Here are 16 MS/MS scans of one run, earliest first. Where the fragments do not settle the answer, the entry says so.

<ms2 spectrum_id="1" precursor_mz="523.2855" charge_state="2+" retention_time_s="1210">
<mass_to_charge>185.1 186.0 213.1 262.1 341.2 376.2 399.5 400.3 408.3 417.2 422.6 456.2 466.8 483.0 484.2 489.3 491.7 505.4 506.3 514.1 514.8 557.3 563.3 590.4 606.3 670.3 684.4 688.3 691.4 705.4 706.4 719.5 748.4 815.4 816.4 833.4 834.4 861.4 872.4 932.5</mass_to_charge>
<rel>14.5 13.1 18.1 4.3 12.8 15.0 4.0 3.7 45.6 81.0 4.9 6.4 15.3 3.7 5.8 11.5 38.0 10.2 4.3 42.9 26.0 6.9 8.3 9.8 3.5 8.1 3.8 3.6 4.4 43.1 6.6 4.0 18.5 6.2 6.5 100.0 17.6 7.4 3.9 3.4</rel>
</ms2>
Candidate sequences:
1. IVQDTLNSR [confident, 99%]
Fragment matches:
833.4  y7
417.2  y7 2+
408.3  y7-H2O 2+
705.4  y6
514.1  parent-H2O 2+
213.1  b2
834.4  y7 M+1
466.8  y8 2+
376.2  y3
185.1  a2
341.2  b3
489.3  y4
590.4  y5
670.3  b6
557.3  b5
706.4  y6 M+1
816.4  y7-NH3
456.2  b4
815.4  y7-H2O
262.1  y2
688.3  y6-NH3
932.5  y8

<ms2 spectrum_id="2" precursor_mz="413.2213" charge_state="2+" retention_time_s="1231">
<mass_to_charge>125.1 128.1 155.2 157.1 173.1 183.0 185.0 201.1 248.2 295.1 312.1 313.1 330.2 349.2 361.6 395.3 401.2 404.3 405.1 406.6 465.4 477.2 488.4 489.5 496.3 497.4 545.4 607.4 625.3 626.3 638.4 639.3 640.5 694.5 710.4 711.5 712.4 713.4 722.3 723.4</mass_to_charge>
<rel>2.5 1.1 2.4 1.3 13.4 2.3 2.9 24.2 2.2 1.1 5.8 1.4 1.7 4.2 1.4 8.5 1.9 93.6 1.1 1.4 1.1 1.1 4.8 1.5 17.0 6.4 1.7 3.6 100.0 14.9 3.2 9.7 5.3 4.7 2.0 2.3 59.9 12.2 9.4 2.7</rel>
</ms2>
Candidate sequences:
1. LSEFTTK [confident, 99%]
Fragment matches:
625.3  y5
404.3  parent-H2O 2+
712.4  y6
201.1  b2
496.3  y4
626.3  y5 M+1
173.1  a2
713.4  y6 M+1
497.4  y4 M+1
312.1  b3-H2O
694.5  y6-H2O
349.2  y3
607.4  y5-H2O
183.0  b2-H2O
248.2  y2

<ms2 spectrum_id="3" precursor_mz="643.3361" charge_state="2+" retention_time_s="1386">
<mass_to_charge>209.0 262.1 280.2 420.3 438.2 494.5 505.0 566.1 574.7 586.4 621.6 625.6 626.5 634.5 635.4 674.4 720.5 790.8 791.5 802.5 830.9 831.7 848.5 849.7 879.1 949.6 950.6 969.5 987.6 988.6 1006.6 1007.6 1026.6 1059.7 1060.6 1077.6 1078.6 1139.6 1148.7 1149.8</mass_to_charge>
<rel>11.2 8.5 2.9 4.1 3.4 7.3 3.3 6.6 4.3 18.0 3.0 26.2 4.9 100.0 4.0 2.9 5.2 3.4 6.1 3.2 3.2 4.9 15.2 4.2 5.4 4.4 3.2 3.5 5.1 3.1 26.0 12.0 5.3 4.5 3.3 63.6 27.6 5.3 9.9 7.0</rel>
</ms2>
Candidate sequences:
1. HAAGTGAFNAAGIK [confident, 99%]
Fragment matches:
634.5  parent-H2O 2+
1077.6  y12
1078.6  y12 M+1
1006.6  y11
848.5  y9
1007.6  y11 M+1
209.0  b2
1148.7  y13
262.1  b3-H2O
1149.8  y13 M+1
791.5  y8
1139.6  b13
1026.6  b12
720.5  y7
1059.7  y12-H2O
949.6  y10
849.7  y9 M+1
420.3  b5-H2O
969.5  b11
438.2  b5
950.6  y10 M+1
280.2  b3

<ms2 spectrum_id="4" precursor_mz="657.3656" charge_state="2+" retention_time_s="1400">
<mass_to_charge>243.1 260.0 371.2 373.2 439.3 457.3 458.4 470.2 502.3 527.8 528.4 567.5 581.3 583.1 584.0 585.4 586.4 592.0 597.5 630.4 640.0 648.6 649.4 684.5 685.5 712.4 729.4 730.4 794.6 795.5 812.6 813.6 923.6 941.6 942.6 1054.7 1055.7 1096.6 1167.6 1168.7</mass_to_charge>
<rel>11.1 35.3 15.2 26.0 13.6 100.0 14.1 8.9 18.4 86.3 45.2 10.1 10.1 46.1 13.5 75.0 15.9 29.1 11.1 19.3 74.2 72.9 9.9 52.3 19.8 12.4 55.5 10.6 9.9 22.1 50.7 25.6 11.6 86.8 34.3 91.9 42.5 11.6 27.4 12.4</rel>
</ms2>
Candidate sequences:
1. MQLEQVKPAAAK [confident, 99%]
Fragment matches:
457.3  y5
1054.7  y10
941.6  y9
527.8  y10 2+
585.4  y6
648.6  parent-H2O 2+
729.4  b6
684.5  y7
812.6  y8
1055.7  y10 M+1
260.0  b2
942.6  y9 M+1
592.0  y11 2+
1167.6  b11
373.2  b3
813.6  y8 M+1
795.5  y8-NH3
685.5  y7 M+1
630.4  b5
502.3  b4
586.4  y6 M+1
458.4  y5 M+1
439.3  y5-H2O
712.4  b6-NH3
1168.7  b11 M+1
923.6  y9-H2O
1096.6  b10
243.1  b2-NH3
730.4  b6 M+1

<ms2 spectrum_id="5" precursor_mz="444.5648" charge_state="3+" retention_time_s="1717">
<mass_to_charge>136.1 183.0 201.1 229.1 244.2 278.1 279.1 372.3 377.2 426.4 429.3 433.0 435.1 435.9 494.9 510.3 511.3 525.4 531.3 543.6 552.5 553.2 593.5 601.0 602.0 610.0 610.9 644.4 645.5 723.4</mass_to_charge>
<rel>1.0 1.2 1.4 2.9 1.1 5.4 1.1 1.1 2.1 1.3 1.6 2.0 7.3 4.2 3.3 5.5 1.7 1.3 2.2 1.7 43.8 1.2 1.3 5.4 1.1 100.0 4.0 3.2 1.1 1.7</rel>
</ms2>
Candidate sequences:
1. IDDNTRIEIDK [probable, 90%]
Fragment matches:
610.0  y10 2+
552.5  y9 2+
494.9  y8 2+
229.1  b2

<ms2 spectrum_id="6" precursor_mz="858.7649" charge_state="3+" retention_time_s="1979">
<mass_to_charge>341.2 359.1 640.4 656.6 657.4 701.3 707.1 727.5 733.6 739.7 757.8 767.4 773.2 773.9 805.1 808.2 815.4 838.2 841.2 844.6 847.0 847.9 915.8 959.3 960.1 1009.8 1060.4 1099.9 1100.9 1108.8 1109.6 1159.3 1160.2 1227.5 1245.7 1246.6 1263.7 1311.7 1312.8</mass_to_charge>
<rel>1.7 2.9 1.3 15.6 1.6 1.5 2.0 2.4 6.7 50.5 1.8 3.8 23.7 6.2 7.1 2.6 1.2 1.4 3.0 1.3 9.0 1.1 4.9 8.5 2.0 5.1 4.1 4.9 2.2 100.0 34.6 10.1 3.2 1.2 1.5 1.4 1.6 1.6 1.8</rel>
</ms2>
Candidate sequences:
1. SGLTPTTSNTTTTPPGSASFGNPRPK [probable, 90%]
Fragment matches:
1108.8  y22 2+
739.7  y22 3+
773.2  y23 3+
656.6  y13 2+
1159.3  y23 2+
959.3  y19 2+
1009.8  y20 2+
915.8  y18 2+
1060.4  y10
841.2  b9-H2O
359.1  b4
808.2  y16 2+

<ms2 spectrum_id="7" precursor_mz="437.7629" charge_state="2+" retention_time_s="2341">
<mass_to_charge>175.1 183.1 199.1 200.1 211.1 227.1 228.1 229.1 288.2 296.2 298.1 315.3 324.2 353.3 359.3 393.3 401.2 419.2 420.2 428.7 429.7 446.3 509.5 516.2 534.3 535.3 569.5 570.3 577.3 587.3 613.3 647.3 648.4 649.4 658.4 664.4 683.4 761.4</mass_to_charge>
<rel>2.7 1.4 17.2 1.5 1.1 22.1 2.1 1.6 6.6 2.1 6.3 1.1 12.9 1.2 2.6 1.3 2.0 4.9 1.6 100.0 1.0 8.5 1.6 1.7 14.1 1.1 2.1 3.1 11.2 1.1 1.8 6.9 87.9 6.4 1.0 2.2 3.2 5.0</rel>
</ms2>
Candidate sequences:
1. ILAMSALR [confident, 99%]
Fragment matches:
428.7  parent-H2O 2+
648.4  y6
227.1  b2
199.1  a2
577.3  y5
446.3  y4
288.2  y2
649.4  y6 M+1
298.1  b3
761.4  y7
683.4  b7-NH3
570.3  b6-NH3
175.1  y1
359.3  y3
401.2  a4
587.3  b6

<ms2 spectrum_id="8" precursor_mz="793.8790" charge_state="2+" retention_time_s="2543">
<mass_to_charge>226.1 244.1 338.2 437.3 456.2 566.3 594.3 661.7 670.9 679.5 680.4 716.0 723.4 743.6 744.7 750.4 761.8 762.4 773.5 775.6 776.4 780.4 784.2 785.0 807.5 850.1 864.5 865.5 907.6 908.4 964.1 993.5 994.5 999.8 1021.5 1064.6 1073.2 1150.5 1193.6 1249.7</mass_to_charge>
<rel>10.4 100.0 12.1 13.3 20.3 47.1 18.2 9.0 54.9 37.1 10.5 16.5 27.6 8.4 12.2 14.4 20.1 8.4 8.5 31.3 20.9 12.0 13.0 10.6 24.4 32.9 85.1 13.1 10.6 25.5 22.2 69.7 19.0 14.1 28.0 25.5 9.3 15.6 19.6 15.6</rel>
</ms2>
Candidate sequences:
1. FVM[Oxidation]EAEGGAIEVYR [confident, 99%]
Fragment matches:
864.5  y8
993.5  y9
670.9  y12 2+
566.3  y4
679.5  y5
1021.5  b10
723.4  b6
1064.6  y10
908.4  b9
807.5  y7
1193.6  y11
994.5  y9 M+1
594.3  b5
1150.5  b11
1249.7  b12
750.4  y6
437.3  y3
865.5  y8 M+1
338.2  y2
780.4  b7
680.4  y5 M+1
762.4  b7-H2O

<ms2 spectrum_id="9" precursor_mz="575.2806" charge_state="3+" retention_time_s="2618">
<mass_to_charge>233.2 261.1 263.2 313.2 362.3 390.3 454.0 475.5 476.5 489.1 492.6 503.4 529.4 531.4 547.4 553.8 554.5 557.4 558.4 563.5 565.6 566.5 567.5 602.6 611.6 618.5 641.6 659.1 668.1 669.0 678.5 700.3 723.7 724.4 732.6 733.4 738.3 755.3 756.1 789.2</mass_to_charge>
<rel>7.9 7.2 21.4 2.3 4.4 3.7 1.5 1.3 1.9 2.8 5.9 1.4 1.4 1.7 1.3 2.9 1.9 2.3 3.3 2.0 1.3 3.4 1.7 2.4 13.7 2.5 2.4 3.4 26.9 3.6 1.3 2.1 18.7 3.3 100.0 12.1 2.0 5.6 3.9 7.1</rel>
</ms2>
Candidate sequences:
1. FLEIDEATHTGTYAR [confident, 99%]
Fragment matches:
732.6  y13 2+
668.1  y12 2+
263.2  y7-H2O 3+
723.7  y13-H2O 2+ or y13-NH3 2+
611.6  y11 2+
233.2  a2
261.1  b2
362.3  a3
390.3  b3
553.8  y10 2+
618.5  b5

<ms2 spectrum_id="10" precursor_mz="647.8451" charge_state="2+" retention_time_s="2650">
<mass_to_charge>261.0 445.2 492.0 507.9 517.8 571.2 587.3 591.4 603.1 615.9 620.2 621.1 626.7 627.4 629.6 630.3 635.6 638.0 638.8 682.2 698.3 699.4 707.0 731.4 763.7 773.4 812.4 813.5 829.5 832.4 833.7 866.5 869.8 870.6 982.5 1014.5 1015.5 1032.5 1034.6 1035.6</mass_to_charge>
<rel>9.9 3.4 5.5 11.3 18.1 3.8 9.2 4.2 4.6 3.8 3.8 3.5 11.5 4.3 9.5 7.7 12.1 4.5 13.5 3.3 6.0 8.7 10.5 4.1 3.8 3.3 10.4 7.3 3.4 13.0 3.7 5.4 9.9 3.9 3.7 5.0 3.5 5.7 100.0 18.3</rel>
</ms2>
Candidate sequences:
1. IM[Oxidation]PASSVTFLGR [probable, 90%]
Fragment matches:
1034.6  y10
1035.6  y10 M+1
517.8  y10 2+
638.8  parent-H2O 2+
261.0  b2
492.0  y4
866.5  y8
603.1  b6
591.4  y11 2+

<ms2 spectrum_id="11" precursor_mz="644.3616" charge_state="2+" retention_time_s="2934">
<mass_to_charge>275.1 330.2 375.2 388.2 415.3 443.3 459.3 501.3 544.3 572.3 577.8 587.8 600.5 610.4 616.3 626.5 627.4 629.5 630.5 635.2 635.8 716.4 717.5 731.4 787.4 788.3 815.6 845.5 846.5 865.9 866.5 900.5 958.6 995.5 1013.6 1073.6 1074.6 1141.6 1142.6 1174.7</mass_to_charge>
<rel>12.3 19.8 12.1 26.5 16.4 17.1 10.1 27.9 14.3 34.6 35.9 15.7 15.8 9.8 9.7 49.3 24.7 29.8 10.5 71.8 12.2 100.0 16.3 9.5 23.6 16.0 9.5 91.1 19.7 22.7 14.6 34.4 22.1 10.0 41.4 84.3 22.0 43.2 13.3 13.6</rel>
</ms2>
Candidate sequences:
1. ITDLESQLLQK [confident, 99%]
Fragment matches:
716.4  y6
845.5  y7
1073.6  y9
635.2  parent-H2O 2+
1141.6  b10
1013.6  b9
572.3  b5
900.5  b8
629.5  y5
501.3  y4
388.2  y3
787.4  b7
958.6  y8
1074.6  y9 M+1
330.2  b3
846.5  y7 M+1
443.3  b4
415.3  a4
717.5  y6 M+1
587.8  y10 2+
544.3  a5
1174.7  y10
1142.6  b10 M+1
275.1  y2
630.5  y5 M+1
995.5  b9-H2O

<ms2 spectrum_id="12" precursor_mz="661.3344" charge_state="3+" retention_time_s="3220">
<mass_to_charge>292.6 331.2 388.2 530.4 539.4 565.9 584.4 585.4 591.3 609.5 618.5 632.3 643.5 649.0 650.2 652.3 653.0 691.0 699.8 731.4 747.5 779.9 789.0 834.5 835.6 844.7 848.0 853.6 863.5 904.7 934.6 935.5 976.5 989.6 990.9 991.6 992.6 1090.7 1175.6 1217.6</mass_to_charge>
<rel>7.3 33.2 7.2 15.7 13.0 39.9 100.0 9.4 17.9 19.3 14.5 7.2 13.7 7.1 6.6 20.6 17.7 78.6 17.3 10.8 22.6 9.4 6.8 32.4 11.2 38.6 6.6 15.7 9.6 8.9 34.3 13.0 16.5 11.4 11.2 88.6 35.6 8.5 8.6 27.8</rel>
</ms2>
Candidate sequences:
1. YLEGGDVEITASYPAGAIR [probable, 90%]
Fragment matches:
584.4  y6
691.0  b13-H2O 2+
565.9  b11-H2O 2+
844.7  y17-H2O 2+
834.5  y8
1217.6  b12-H2O
747.5  y7
609.5  b12-H2O 2+
699.8  b13 2+
976.5  b9
530.4  b10-H2O 2+
853.6  y17 2+
618.5  b12 2+
539.4  b10 2+
989.6  y10-NH3
835.6  y8 M+1
863.5  b8
779.9  y16-H2O 2+
585.4  y6 M+1
904.7  b18 2+
292.6  y6 2+
388.2  b3-H2O
789.0  y16 2+
848.0  b17 2+

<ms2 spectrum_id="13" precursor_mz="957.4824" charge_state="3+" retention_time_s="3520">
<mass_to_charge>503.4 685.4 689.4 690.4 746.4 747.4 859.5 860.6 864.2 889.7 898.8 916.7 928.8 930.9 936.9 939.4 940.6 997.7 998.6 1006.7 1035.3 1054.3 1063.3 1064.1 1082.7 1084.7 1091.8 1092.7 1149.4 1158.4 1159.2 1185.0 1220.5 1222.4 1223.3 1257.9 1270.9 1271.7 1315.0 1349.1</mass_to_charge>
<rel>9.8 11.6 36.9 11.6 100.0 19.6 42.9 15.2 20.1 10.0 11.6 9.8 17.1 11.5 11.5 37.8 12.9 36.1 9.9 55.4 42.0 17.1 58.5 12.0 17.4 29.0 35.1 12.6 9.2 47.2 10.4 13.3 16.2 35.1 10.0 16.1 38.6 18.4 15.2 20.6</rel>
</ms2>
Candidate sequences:
1. ELNAQFVNVESEHSAASVVLGGEATGVR [confident, 99%]
Fragment matches:
746.4  y8
1063.3  b20 2+
1006.7  b19 2+
1158.4  y23 2+
859.5  y9
1035.3  y21 2+
1270.9  b25 2+
689.4  y7
1091.8  b21 2+
1222.4  y24 2+
1084.7  y22 2+
1349.1  b27 2+
864.2  y18 2+ or b16 2+
747.4  y8 M+1
1082.7  b21-H2O 2+
928.8  y19 2+
1054.3  b20-H2O 2+
1220.5  b24 2+
1257.9  y25 2+
1315.0  y26 2+
860.6  y9 M+1
1185.0  b23 2+
690.4  y7 M+1
685.4  b6-H2O
503.4  y5
916.7  b8

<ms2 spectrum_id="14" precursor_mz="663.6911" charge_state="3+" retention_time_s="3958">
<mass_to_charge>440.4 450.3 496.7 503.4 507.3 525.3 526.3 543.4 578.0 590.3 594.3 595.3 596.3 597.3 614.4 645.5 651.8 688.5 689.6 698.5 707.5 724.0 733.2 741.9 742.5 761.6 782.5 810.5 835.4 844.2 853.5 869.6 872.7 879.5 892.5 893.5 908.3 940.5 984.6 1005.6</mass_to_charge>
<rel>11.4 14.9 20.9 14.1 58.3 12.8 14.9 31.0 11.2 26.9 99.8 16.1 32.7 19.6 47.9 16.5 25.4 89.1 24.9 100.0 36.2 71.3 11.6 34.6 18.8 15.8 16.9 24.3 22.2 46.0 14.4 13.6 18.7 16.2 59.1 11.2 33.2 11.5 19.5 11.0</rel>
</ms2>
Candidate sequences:
1. QTSLIAPVC[Propionamide]IGQISGFGAR [confident, 99%]
Fragment matches:
698.5  b13 2+
594.3  y6
688.5  y13 2+
724.0  y14 2+
892.5  y9
507.3  y5
614.4  b6
844.2  b16 2+
707.5  y7
741.9  b14 2+
908.3  b18 2+
543.4  b5
590.3  y11 2+
810.5  b8
835.4  y8
984.6  b9
872.7  b17 2+
782.5  a8
595.3  y6 M+1
761.6  b15-H2O 2+
450.3  y4
526.3  b5-NH3
503.4  y10 2+
525.3  b5-H2O
733.2  b14-H2O 2+
578.0  b11 2+
893.5  y9 M+1
1005.6  y10

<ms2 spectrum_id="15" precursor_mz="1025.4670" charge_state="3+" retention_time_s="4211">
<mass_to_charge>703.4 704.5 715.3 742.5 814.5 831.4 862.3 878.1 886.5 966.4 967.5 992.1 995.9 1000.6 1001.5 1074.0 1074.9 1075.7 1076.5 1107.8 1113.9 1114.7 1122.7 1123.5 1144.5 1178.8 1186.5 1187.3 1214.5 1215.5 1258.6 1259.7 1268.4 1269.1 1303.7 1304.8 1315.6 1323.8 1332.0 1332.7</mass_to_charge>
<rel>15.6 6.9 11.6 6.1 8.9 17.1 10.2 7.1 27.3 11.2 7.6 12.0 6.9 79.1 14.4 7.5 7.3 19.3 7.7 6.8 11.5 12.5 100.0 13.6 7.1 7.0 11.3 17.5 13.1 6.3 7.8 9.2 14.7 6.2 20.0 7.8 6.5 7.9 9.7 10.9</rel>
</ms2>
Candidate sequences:
1. NVVVQYQPFPMPSSLENNPAFMM[Oxidation]DM[Oxidation]R [unlikely, 30%]
2. NVVVQYQPFPMPSSLENNPAFM[Oxidation]M[Oxidation]DMR [unlikely, 30%]
3. NVVVQYQPFPMPSSLENNPAFM[Oxidation]MDM[Oxidation]R [unlikely, 30%]
The fragments leave the site open.
Fragment matches (first sequence):
1122.7  y19 2+
1000.6  y17 2+
886.5  y15 2+
1303.7  b11
1075.7  b9
831.4  b7
703.4  b6
1268.4  y21 2+
715.3  y5
1186.5  y20 2+
966.4  b17 2+
862.3  y6
1332.0  y22 2+
814.5  b7-NH3
1304.8  b11 M+1
1258.6  y10
1076.5  b9 M+1
1074.0  y18 2+
1144.5  y9
704.5  b6 M+1

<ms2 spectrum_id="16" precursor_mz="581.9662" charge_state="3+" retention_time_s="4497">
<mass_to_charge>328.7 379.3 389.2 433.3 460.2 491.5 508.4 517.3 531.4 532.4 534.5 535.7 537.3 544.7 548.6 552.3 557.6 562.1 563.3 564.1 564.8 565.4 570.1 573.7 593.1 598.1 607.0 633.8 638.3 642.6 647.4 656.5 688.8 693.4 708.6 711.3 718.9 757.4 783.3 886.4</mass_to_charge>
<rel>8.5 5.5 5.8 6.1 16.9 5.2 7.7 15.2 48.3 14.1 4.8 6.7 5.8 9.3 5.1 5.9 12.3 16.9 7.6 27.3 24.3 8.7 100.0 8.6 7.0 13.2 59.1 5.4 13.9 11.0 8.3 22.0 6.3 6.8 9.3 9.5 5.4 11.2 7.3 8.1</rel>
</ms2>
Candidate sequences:
1. EGYTFLFETPLEGLK [probable, 90%]
Fragment matches:
564.8  y10-H2O 2+
656.5  y6
517.3  y9 2+
638.3  y6-H2O or y11-H2O 2+
757.4  y7
711.3  b6
544.7  b9 2+
573.7  y10 2+
328.7  y6 2+
647.4  y11 2+
886.4  y8
508.4  y9-H2O 2+
693.4  b6-H2O
379.3  y7 2+

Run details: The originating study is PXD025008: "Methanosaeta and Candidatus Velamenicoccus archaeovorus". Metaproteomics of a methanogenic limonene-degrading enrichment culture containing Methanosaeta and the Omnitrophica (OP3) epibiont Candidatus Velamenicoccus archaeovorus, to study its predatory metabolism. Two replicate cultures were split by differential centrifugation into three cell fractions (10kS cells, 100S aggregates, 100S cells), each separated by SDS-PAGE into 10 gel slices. Experimental condition: run type: fraction series; organism: Methanosaeta and Candidatus Velamenicoccus archaeovorus (enrichment culture); material: cells; medium: methanogenic medium with limonene as carbon source; extract: 10 000 S pellet (10kS cells); fraction: gel slice 10. Digestion of the proteins employed trypsin. Instrument and fragmentation method: LTQ Orbitrap Velos, CID. Low-resolution MS/MS; allow 0.5 m/z on fragment masses.